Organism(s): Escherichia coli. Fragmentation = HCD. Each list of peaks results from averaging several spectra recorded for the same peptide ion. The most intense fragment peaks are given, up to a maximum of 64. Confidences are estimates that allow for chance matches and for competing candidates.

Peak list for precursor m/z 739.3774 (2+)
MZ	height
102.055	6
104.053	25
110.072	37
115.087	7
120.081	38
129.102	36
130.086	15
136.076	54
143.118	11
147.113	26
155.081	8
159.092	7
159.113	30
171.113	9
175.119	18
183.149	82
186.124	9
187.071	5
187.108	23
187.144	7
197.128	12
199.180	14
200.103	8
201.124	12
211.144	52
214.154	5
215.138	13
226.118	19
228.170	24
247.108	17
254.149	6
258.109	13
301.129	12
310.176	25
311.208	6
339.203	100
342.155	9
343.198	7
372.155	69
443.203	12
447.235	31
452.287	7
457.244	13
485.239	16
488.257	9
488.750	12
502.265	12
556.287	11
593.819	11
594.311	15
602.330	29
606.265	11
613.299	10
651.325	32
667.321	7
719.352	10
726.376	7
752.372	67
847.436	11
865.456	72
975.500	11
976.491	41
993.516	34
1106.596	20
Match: Q[Gln->pyro-Glu]YPLQLTGFHYK
Posterior probability: 0.99
Molecular formula: C72H100N16O18
Monoisotopic mass: 1476.7402 Da
Explained intensity: 77%
Bonds covered: 9 of 11
Residues whose order the peaks leave open: Q1-Y2, G8-F9
Ions assigned: 110.072 (Imm-H); 120.081 (Imm-F); 129.102 (y1-H2O+); 130.086 (y1-NH3+); 136.076 (Imm-Y); 147.113 (y1+); 183.149 (internal-PL-CO); 187.144 (internal-LT-CO); 197.128 (internal-LT-H2O); 211.144 (internal-PL); 215.138 (internal-LT); 247.108 (a2+); 301.129 (internal-HY); 310.176 (y2+); 339.203 (internal-PLQ); 342.155 (internal-GFH); 343.198 (internal-QLT); 372.155 (b3+); 443.203 (internal-TGFH); 447.235 (y3+); 452.287 (internal-PLQL); 457.244 (a4+); 485.239 (b4+); 488.257 (y8-H2O++); 488.750 (y8-NH3++); 502.265 (internal-YPLQ); 593.819 (y10-NH3++); 594.311 (y10-NH3++ 13C); 602.330 (y10++); 613.299 (b5+); 651.325 (y5+); 726.376 (b6+); 752.372 (y6+); 865.456 (y7+); 975.500 (y8-H2O+); 976.491 (y8-NH3+); 993.516 (y8+); 1106.596 (y9+)